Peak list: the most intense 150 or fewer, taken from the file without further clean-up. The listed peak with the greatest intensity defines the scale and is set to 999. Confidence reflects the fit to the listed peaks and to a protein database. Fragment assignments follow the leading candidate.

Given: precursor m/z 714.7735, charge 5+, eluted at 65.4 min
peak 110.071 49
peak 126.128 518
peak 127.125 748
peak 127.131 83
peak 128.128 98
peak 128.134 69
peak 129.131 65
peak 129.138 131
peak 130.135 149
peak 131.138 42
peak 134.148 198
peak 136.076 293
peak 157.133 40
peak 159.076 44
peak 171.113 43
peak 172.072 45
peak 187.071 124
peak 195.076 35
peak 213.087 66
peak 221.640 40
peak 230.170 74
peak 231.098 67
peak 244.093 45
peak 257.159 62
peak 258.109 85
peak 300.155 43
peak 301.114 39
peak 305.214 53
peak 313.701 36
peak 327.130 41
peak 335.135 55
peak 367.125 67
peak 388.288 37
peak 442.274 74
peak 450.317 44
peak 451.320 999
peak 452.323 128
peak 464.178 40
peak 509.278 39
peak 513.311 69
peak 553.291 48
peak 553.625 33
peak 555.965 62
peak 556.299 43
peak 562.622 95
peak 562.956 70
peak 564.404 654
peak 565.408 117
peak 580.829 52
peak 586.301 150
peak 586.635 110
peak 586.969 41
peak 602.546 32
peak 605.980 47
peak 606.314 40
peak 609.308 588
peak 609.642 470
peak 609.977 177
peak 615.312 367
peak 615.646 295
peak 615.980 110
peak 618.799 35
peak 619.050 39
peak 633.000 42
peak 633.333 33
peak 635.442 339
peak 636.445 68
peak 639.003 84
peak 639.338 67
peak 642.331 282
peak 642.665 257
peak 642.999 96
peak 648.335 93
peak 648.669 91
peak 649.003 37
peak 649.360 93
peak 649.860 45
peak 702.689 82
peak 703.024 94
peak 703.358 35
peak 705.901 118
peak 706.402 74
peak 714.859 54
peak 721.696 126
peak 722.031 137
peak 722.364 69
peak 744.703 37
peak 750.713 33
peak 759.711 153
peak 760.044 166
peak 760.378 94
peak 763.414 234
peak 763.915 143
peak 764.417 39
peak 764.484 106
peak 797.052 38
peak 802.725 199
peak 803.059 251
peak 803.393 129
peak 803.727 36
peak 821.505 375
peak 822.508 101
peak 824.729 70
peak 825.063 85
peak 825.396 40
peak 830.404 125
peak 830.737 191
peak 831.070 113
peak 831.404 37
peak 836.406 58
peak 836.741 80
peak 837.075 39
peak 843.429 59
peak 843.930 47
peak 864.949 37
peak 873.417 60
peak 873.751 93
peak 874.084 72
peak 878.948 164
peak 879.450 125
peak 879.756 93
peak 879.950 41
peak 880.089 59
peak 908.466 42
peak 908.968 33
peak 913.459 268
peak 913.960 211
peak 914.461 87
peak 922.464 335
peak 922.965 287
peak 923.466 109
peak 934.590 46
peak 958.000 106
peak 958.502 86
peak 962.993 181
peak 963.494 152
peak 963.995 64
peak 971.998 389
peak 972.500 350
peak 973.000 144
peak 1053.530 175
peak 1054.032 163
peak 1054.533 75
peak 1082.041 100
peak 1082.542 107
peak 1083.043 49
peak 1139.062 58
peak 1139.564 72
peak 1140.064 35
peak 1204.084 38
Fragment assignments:
451.320	y1
127.125	reporter
564.404	y2
126.128	reporter
971.998	b15++
821.505	y5
615.312	b14+++
972.500	b15++ M+1
635.442	y3
922.464	b14++
615.646	b14+++ M+1
136.076	Y immonium
922.965	b14++ M+1
913.459	b14-H2O++
803.059	b19+++ M+1
763.414	b11++
913.960	b14-H2O++ M+1
802.725	b19+++
134.148	reporter
962.993	b15-H2O++
1053.530	b16++
760.044	b18+++ M+1
878.948	b13++
1054.032	b16++ M+1
759.711	b18+++
963.494	b15-H2O++ M+1
586.301	b13+++
130.135	reporter
973.000	b15++ M+2
763.915	b11++ M+1
722.031	b17+++ M+1
129.138	reporter
803.393	b19+++ M+2
452.323	y1 M+1
721.696	b17+++
879.450	b13++ M+1
187.071	int. GE
705.901	b10++
565.408	y2 M+1
615.980	b14+++ M+2
586.635	b13+++ M+1
923.466	b14++ M+2
1082.542	b17++ M+1
764.484	y4
822.508	y5 M+1
1082.041	b17++
128.128	reporter
562.622	b12+++
703.024	b16+++ M+1
760.378	b18+++ M+2
649.360	b9++
648.335	b15+++
648.669	b15+++ M+1
914.461	b14-H2O++ M+2
258.109	int. GEA
127.131	reporter
702.689	b16+++
836.741	b20+++ M+1
1054.533	b16++ M+2
442.274	b1
706.402	b10++ M+1
1139.564	b18++ M+1
562.956	b12+++ M+1
722.364	b17+++ M+2
513.311	b2
128.134	reporter
636.445	y3 M+1
231.098	int. ET
213.087	int. ET-H2O
129.131	reporter
963.995	b15-H2O++ M+2
257.159	b2++
843.429	b12++
836.406	b20+++
1139.062	b18++
335.135	int. YGN
305.214	cleaved tag
580.829	b8++
110.071	H immonium
1083.043	b17++ M+2
843.930	b12++ M+1
934.590	y6
244.093	int. NE
649.860	b9++ M+1
172.072	int. GN
159.076	int. SA
171.113	int. IG
300.155	int. EIG
131.138	reporter
879.950	b13++ M+2
586.969	b13+++ M+2
221.640	b1++
464.178	int. YGNE
837.075	b20+++ M+2
509.278	b11+++
301.114	int. GNE
764.417	b11++ M+2
649.003	b15+++ M+2
803.727	b19+++ M+3
313.701	b3++
703.358	b16+++ M+2
1140.064	b18++ M+2
Suggested sequence: [TMTpro]-HALSAGYRHIDC[Carbamidomethyl]ASVYGNETEIGEALK[TMTpro], confident
Modifications: a TMTpro tag on the N-terminus, carbamidomethylation on C12 and a TMTpro tag on K27 | Theoretical neutral mass: 3568.8230 Da | Precursor mass error: +2.3 ppm | Bond coverage: 22 of 26 | Neutral mass: 3568.831 Da

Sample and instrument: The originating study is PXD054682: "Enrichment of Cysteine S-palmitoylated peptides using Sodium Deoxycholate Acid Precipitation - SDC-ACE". Organisms in this study: Acyrthosiphon pisum and Mus musculus. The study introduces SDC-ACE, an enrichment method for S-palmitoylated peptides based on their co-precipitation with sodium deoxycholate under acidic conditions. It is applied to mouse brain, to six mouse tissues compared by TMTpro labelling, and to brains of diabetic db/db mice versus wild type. The sample: material: tissue membrane protein fraction (pooled TMT mix of six tissues); tmt channels: kidney, heart, brain, liver, brown adipose tissue, white adipose tissue (2 replicates each), tissue mixture; extract: SDC-ACE enriched de-palmitoylated peptides; method: TMTpro labelling, high pH RP fractionation, Orbitrap Exploris 480, HCD; fraction: high pH fraction 05. The digest was prepared with trypsin. Fragment ions were generated by HCD.